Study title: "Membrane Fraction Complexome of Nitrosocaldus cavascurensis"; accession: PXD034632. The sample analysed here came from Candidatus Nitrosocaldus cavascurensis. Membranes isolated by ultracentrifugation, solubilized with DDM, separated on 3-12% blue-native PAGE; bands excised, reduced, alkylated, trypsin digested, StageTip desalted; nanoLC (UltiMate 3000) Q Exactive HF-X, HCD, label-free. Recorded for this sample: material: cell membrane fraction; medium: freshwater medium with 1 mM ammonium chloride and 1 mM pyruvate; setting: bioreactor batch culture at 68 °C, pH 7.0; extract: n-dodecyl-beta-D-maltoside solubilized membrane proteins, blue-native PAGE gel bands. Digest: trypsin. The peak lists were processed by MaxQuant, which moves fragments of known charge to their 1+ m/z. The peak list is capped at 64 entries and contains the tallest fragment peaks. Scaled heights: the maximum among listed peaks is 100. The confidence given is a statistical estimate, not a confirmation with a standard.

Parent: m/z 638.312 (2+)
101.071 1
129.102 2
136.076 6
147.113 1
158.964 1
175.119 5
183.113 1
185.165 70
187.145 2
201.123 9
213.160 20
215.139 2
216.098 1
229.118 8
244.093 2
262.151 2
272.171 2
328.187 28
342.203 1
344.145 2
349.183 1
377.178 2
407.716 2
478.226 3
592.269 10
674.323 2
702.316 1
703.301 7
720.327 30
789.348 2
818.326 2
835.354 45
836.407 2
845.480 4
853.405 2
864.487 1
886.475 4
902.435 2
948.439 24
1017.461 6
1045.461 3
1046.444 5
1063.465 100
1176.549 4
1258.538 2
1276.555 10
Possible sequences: {"VIDLDQNTS(fo)SR": "low, 45%", "VIDLDQNT(fo)SSR": "low, 40%", "something else": "very low, 15%"}
Species: Candidatus Nitrosocaldus
Precursor neutral mass: 1274.609 Da
Peak annotations (first sequence): 101.071 [immonium Q], 175.119 [y1], 185.165 [a2], 201.123 [int. ID-CO], 213.160 [b2], 216.098 [int. NT], 229.118 [int. ID], 244.093 [int. DQ], 262.151 [y2], 328.187 [b3], 342.203 [int. IDL], 344.145 [int. DLD], 377.178 [y3], 478.226 [y4], 592.269 [y5], 702.316 [y6-H2O], 703.301 [y6-NH3], 720.327 [y6], 818.326 [y7-NH3], 835.354 [y7], 948.439 [y8], 1045.461 [y9-H2O], 1046.444 [y9-NH3], 1063.465 [y9], 1176.549 [y10]